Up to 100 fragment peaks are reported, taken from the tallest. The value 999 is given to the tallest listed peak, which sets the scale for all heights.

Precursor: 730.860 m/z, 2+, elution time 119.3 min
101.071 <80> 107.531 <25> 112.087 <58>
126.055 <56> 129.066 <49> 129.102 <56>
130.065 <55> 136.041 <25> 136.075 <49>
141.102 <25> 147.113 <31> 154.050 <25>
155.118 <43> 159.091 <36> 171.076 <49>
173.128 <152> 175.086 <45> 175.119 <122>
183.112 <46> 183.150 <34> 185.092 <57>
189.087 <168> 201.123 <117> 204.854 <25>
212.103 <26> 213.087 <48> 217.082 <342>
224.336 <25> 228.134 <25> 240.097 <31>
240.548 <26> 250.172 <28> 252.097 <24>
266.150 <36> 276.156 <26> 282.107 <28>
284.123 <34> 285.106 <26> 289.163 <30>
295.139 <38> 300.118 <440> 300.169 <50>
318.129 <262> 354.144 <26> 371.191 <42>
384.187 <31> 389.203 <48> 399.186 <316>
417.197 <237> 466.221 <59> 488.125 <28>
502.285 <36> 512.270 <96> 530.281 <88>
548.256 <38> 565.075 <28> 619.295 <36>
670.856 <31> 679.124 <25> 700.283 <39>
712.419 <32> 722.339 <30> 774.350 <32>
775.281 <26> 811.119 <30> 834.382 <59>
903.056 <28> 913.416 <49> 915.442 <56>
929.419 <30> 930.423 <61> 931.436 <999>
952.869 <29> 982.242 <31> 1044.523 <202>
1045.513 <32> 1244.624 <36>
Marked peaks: {"Q immonium": 101.07, "R-NH3 immonium": 112.09, "int(AG)": 129.07, "W immonium": 159.09, "int(TV-CO)": 173.13, "y1": 175.12, "int(TV-H2O)": 183.11, "int(PS)": 185.09, "a2": 189.09, "int(TV)": 201.12, "b2": 217.08, "y2": 289.16, "b3-H2O": 300.12, "b3": 318.13, "int(PSQA)": 384.19, "a4": 389.20, "b4-H2O": 399.19, "b4": 417.20, "y8++": 466.22, "a5": 502.29, "b5-H2O": 512.27, "b5": 530.28, "y4": 548.26, "y5": 619.30, "precursor-NH3++": 722.34, "y7": 834.38, "y8-H2O": 913.42, "y8": 931.44, "y9": 1044.52, "y11": 1244.62}
Suggested sequence: SETVIPSQAGW(ox)NR (75%)

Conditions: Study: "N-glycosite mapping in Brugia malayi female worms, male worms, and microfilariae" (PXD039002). Taxon: Brugia malayi. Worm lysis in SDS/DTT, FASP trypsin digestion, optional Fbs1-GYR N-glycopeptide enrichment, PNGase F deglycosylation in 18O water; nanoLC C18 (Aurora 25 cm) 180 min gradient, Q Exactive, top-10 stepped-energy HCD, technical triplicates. Sample conditions: material: whole worms; time: adult male; treatment: PNGase F deglycosylation in 18O water; extract: total tryptic peptides (no enrichment). The proteins had been digested by trypsin. MS/MS acquired on Q Exactive.